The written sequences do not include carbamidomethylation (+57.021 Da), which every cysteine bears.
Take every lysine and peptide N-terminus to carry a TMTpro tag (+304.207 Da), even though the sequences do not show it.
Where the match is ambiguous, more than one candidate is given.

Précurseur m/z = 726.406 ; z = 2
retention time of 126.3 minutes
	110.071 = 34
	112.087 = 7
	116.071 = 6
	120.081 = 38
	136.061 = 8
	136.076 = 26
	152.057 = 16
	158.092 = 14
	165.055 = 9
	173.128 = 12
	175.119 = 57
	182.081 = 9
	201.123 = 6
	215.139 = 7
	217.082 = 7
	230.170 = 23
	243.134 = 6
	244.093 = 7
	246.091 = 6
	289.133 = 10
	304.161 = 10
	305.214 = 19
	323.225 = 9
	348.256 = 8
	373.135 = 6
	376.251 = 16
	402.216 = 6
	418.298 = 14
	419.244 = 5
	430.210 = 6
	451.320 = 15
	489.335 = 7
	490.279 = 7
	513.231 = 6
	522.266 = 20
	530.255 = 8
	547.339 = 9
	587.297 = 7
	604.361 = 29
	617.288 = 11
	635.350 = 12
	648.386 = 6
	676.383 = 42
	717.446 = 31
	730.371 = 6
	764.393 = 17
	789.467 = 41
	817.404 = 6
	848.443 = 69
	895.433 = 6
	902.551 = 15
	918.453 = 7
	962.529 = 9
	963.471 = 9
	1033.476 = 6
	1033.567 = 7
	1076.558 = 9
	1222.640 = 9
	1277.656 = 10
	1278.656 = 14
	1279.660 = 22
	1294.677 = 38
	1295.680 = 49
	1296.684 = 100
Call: AIDLMNALMR
How sure: secure, 99%
Modifications: only the fixed ones
Intensity explained: 31%
Backbone bonds with an ion: 7 of 9
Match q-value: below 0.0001
Protein match: Spermatid perinuclear RNA-binding protein (STRBP, Q96SI9)
Precursor neutral mass: 1450.797 Da
Fragment assignments: imm(R-NH3) = 112.087; y1-NH3 = 158.092; y1 = 175.119; y2-NH3 = 289.133; tag ion = 305.214; a1 = 348.256; b1 = 376.251; y3-NH3 = 402.216; y3 = 419.244; int(LMNA) = 430.210; b2 = 489.335; y4 = 490.279; y5-NH3 = 587.297; b3 = 604.361; b4 = 717.446; y7 = 848.443; b6 = 962.529; y8 = 963.471; b7 = 1033.567; y9 = 1076.558
Probably co-isolated: LEELILEDTSLSPEER (3+), giving y2 = 304.161; y4 = 530.255; b2 = 547.339; y5 = 617.288; b3 = 676.383; y6 = 730.371; b4 = 789.467; y7 = 817.404; b5 = 902.551; y8 = 918.453; y9 = 1033.476

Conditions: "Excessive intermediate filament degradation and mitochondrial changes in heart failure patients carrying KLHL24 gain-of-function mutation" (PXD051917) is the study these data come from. The sample was sourced from Homo sapiens. Proteins were cut into peptides with trypsin. Measured on Orbitrap Exploris 480 (HCD).